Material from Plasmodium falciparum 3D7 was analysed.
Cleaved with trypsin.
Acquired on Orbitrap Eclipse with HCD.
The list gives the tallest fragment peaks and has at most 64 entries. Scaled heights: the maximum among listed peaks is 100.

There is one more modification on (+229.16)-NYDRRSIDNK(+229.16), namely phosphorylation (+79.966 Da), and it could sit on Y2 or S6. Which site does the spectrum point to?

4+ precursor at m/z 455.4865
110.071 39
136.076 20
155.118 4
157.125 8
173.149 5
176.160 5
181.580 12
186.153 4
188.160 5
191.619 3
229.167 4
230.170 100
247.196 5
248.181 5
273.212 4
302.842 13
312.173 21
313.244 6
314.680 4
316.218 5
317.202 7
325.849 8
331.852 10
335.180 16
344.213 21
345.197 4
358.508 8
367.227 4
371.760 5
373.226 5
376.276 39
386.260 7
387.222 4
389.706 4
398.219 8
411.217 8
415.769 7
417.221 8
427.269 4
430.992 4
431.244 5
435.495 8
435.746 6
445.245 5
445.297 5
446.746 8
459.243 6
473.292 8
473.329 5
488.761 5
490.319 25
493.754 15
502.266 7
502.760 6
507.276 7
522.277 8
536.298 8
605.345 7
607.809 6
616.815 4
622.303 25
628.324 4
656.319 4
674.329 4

On the basis of b5³⁺ at 312.173, b2 at 507.276 and b3 at 622.303, the site that fits is S6, not Y2. The modification resides on S6; written in full, (+229.16)-NYDRRS(+79.97)IDNK(+229.16).

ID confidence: 99%
Matched peaks: y1 = 376.276; y2 = 490.319; y3 = 605.345; b1 = 344.213; b2 = 507.276; b3 = 622.303; b4²⁺ = 389.706; b5³⁺ = 312.173; y2-NH3 = 473.292; b5-NH3²⁺ = 459.243; b6-H3PO4²⁺ = 502.266; a1 = 316.218; prec-H3PO4⁴⁺ = 430.992; immonium Y = 136.076; whole tag = 230.170; prec-H3PO4⁴⁺ 13C = 431.244